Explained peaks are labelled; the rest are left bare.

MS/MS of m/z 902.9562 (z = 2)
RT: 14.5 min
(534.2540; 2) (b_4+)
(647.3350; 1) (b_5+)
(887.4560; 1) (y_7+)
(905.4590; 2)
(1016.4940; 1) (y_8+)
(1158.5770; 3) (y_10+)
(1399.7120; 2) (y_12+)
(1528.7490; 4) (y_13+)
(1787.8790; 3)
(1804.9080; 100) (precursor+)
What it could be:
#1 YLEQLAAETQEKEPR, good, 90%
Matched intensity: 96%
Source protein: FH1/FH2 domain-containing protein 3 (Fhod3, Q76LL6)
Location: 651-665
Organism: Mus musculus
Residues whose order the peaks leave open: Y1-L2, T9-R15

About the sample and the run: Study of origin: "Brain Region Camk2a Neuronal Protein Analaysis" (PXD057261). Species sampled: Mus musculus. Recorded for this sample: extract: BONCAT-labelled protein enrichment (DBCO beads). For digestion, trypsin was used. Which instrument? timsTOF Pro.